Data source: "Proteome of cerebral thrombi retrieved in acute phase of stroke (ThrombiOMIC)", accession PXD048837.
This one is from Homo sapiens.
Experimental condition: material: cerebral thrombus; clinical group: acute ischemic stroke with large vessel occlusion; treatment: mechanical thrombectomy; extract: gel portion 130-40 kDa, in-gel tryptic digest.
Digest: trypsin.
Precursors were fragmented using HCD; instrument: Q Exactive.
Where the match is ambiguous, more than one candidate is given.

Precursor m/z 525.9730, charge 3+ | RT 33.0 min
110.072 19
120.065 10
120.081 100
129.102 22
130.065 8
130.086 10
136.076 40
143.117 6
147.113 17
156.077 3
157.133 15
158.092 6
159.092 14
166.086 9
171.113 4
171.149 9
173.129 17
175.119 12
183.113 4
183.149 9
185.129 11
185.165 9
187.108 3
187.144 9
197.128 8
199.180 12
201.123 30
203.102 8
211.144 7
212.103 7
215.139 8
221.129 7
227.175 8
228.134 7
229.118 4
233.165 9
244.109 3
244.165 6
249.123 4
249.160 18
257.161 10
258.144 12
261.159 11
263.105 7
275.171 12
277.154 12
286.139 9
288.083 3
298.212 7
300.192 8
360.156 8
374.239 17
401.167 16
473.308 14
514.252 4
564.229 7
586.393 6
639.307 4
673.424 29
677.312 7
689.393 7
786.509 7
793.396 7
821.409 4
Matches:
1) IYIDDGLISLVVQK (near certain)
Modified residues: none | Elemental formula: C73H122N16O22 | Monoisotopic mass: 1574.8920 Da | Precursor error: +3.3 ppm | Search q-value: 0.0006 | Organism: Homo sapiens | Neutral mass: 1574.897 Da | Stretches of unproven order: I1-Y2, I3-G6
Fragment annotation: 136.076 is imm Y; 673.424 is y6; 129.102 is y1-H2O; 249.160 is a2; 374.239 is y3; 147.113 is y1; 401.167 is int. IDDG; 473.308 is y4; 258.144 is y2-NH3; 277.154 is b2; 275.171 is y2; 130.086 is y1-NH3; 257.161 is y2-H2O; 286.139 is int. DGL; 300.192 is int. SLV; 677.312 is b6; 786.509 is y7; 586.393 is y5; 288.083 is int. DDG